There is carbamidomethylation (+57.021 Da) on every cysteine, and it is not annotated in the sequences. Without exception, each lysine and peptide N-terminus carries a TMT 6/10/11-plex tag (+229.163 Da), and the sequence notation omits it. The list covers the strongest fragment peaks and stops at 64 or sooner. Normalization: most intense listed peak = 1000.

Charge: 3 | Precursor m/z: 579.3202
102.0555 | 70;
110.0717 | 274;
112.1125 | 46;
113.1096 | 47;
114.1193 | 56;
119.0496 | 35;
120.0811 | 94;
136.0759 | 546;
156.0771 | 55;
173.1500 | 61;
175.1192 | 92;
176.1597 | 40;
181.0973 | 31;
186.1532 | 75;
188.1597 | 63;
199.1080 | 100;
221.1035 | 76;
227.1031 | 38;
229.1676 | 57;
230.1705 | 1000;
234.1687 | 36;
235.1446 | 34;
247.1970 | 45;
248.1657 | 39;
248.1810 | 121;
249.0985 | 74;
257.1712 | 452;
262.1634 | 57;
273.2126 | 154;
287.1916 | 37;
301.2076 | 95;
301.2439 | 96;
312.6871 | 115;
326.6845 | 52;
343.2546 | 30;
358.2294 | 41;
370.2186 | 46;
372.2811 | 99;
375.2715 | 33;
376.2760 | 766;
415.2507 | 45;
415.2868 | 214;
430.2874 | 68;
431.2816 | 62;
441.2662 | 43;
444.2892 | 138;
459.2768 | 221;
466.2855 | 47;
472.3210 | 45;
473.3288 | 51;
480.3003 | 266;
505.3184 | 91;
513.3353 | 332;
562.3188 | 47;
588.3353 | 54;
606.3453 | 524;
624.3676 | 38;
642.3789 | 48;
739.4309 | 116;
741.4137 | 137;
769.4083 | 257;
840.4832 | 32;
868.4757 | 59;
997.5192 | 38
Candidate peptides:
* AGTFYVEPEHK (0.99)
Modified residues: only the fixed ones; Theoretical neutral mass: 1734.9347 Da; Intensity explained: 70%; Cleavages seen: 10 of 10; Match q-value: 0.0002; Protein: 60S ribosomal protein L7 (EMIHUDRAFT_433254, R1BP93); Residues the ladder does not order: none
Interpreted peaks: 102.0555 (imm E), 110.0717 (imm H), 120.0811 (imm F), 136.0759 (imm Y), 199.1080 (int(EP-CO)), 227.1031 (int(EP)), 230.1705 (intact tag), 257.1712 (y2^2), 273.2126 (a1), 301.2076 (b1), 312.6871 (y3-H2O^2), 358.2294 (b2), 370.2186 (y4^2), 376.2760 (y1), 431.2816 (a3), 441.2662 (b3-H2O), 459.2768 (b3), 513.3353 (y2), 588.3353 (b4-H2O), 606.3453 (b4), 624.3676 (y3-H2O), 642.3789 (y3), 739.4309 (y4), 741.4137 (a5), 769.4083 (b5), 840.4832 (a6), 868.4757 (b6), 997.5192 (b7)

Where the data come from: Sample: Emiliania huxleyi. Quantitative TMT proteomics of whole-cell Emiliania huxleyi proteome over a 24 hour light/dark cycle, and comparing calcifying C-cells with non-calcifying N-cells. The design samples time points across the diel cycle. For digestion, trypsin was used. Precursors were fragmented using HCD; instrument: Q Exactive HF.